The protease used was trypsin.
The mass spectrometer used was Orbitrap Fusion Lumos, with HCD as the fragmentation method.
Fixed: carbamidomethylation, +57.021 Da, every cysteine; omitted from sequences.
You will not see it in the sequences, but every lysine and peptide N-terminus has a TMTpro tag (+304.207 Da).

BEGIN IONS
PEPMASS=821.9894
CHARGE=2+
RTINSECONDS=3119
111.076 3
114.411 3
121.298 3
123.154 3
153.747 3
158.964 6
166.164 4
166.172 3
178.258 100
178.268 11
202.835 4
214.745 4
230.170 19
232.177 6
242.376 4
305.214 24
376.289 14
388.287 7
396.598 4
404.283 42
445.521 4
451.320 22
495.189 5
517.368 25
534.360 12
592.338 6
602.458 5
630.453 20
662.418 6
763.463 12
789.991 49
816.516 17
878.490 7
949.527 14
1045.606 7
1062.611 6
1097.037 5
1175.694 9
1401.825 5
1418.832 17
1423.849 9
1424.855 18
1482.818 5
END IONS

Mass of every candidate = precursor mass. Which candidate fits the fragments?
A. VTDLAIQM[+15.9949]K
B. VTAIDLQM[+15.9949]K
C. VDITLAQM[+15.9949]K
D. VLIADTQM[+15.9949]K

D.

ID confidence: 99%
Annotation: 305.214 is cleaved tag; 376.289 is a1; 404.283 is b1; 451.320 is y1; 517.368 is b2; 534.360 is y2-CH4SO; 602.458 is a3; 630.453 is b3; 662.418 is y3-CH4SO; 763.463 is y4-CH4SO; 789.991 is p-CH4SO++; 816.516 is b5; 878.490 is y5-CH4SO; 949.527 is y6-CH4SO; 1062.611 is y7-CH4SO; 1175.694 is y8-CH4SO